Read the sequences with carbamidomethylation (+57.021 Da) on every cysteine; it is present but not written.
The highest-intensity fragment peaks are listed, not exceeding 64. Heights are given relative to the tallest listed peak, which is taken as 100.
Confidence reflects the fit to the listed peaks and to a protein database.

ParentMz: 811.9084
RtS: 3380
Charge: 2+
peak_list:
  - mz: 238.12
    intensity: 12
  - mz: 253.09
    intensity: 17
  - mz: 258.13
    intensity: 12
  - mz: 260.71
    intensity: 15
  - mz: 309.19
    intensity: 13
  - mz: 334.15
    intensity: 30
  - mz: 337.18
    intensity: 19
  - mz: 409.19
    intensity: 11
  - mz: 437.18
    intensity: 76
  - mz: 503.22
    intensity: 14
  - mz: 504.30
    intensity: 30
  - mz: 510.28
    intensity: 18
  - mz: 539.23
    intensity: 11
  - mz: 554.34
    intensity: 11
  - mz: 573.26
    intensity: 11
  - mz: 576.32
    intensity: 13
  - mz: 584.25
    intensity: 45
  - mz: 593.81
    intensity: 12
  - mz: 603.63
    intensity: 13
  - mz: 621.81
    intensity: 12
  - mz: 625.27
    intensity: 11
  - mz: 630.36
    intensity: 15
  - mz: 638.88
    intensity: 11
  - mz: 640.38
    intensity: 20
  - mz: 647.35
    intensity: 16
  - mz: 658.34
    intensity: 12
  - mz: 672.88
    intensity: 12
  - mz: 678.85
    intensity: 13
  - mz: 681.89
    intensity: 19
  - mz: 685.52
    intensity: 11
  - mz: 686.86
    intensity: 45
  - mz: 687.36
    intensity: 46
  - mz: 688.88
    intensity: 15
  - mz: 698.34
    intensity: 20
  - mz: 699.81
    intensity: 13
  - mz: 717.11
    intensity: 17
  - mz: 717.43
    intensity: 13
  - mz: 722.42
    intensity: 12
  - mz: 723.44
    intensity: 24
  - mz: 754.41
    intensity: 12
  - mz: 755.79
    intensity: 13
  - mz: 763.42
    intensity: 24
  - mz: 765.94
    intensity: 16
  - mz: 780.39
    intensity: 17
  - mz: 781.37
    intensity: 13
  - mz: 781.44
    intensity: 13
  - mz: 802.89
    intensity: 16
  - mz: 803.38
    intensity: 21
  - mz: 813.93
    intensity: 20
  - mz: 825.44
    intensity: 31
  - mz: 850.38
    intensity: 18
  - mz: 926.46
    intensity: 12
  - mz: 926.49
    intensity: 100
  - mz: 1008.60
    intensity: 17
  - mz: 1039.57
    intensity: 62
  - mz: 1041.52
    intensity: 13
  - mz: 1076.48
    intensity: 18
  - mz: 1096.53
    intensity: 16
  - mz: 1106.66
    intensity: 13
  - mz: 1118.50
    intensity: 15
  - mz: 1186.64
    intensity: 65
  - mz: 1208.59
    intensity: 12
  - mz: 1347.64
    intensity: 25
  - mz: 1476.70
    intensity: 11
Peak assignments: 437.18 is b3; 584.25 is b4; 686.86 is y11++; 687.36 is y11++ M+1; 825.44 is y7; 926.49 is y8; 1039.57 is y9; 1186.64 is y10; 1476.70 is b12
Possible sequences: {"SYWFITADHLIEK": "99%"}
Mods: none
Error: -7.3 ppm
Share of listed intensity explained: 36%
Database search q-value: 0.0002
Order taken from the database: S1-Y2, A7-E12

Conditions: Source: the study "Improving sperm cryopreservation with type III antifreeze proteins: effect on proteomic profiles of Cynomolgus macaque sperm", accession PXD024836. Experimental condition: organism: Macaca fascicularis; material: sperm. The peptides come from proteins digested with trypsin. Instrument of acquisition: timsTOF Pro.